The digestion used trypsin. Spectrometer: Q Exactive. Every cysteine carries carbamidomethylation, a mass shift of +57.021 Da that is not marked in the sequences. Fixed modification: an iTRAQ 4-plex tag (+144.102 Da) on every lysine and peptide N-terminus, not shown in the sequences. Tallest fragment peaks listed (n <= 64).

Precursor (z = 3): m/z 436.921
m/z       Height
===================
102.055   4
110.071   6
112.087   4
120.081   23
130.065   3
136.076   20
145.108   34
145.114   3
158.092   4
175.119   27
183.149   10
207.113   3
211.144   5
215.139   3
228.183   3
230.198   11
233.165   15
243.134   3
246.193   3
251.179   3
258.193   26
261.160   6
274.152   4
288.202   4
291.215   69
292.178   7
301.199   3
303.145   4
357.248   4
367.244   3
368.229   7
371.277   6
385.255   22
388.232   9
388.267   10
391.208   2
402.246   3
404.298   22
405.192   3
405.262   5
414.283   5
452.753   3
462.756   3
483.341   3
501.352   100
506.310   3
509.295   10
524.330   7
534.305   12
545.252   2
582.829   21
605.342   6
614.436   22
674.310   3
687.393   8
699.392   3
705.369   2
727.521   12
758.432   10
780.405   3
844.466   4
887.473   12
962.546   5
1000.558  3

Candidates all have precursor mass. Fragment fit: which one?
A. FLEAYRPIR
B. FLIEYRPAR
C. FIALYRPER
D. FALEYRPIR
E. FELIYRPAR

Option A: FLEAYRPIR. For the b and y ions, the match counts are 11 for A, 5 for B, 5 for C, 7 for D and 5 for E.

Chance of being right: 99%
Identified fragments:
ion	m/z
y1 +R	175.119
y2 +I	288.202
y3 +P	385.255
y6++ +AYR	388.232
y7++ +E	452.753
y8++ +L	509.295
b1 +F	292.178
b2 +L	405.262
b3 +E	534.305
b4 +A	605.342
b6++ +YR	462.756
y1-NH3	158.092
y3-H2O	367.244
y3-NH3	368.229
y4-NH3	524.330
y5-NH3	687.393
y6-NH3	758.432
y7-NH3	887.473
y8-NH3	1000.558
a3	506.310
int(AYR)	391.208
Imm-E	102.055
Imm-R-NH3	112.087
Imm-F	120.081
Imm-Y	136.076
whole tag	145.108